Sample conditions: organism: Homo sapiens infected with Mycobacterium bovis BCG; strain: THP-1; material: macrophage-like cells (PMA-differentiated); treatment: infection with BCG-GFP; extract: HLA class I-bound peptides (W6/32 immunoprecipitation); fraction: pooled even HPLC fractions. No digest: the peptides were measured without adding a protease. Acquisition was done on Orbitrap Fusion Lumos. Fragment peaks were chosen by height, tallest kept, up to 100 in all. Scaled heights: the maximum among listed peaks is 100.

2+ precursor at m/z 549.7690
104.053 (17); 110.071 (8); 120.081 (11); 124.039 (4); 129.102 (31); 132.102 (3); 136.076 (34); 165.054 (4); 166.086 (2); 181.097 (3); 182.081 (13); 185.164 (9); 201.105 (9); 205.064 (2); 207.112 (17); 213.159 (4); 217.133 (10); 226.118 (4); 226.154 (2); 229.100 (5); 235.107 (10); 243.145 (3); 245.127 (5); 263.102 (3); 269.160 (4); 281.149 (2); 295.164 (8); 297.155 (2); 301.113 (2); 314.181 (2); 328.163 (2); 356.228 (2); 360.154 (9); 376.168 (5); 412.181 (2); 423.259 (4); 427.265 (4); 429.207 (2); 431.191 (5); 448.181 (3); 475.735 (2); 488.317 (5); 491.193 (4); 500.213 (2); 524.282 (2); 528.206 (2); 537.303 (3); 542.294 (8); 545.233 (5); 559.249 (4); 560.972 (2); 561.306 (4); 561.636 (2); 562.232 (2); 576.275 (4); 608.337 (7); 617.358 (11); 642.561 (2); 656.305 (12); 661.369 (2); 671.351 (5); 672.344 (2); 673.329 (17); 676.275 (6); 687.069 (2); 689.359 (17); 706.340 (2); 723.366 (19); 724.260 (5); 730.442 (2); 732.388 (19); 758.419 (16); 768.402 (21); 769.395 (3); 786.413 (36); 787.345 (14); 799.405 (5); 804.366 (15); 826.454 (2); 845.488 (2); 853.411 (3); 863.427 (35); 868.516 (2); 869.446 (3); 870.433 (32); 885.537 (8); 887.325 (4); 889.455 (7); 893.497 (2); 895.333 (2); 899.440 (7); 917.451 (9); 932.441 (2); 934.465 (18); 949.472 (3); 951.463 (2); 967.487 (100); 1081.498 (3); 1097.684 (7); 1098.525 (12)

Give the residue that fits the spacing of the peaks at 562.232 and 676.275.
Measured gap 114.043 versus residue mass 114.043: a match to asparagine (N).

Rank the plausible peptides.
* MPFDANKLY (0.99)

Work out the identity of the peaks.
967.487: y8 | 136.076: immonium Y | 870.433: y7 | 723.366: y6 | 104.053: immonium M | 673.329: int. PFDANK | 804.366: b7 | 787.345: b7-NH3 | 182.081: y1 | 1098.525: parent | 120.081: immonium F | 235.107: int. FD-CO | 217.133: int. PF-CO | 360.154: int. PFD | 201.105: a2 | 917.451: b8 | 295.164: y2 | 899.440: b8-H2O | 608.337: y5 | 889.455: a8 | 676.275: b6 | 376.168: b3 | 545.233: int. PFDAN | 431.191: int. PFDA | 229.100: b2 | 245.127: int. PF | 423.259: y3 | 427.265: int. ANKL | 491.193: b4 | 243.145: int. NK | 537.303: y4 | 949.472: y8-H2O | 448.181: int. FDAN | 263.102: int. FD | 853.411: y7-NH3 | 562.232: b5 | 475.735: y8-NH3^2 | 429.207: int. DANK | 706.340: y6-NH3 | 356.228: int. NKL | 314.181: int. ANK | 301.113: int. DAN

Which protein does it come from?
Beta-catenin-like protein 1 (CTNNBL1, Q8WYA6, Homo sapiens), residues 253 to 261.

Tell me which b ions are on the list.
b2, b3, b4, b5, b6, b7 and b8.

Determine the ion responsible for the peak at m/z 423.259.
The peak at m/z 423.259 is y3: the last 3 residues (KLY), charge 1+.

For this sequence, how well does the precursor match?
With a calculated m/z of 549.7681, the error comes to +1.7 ppm.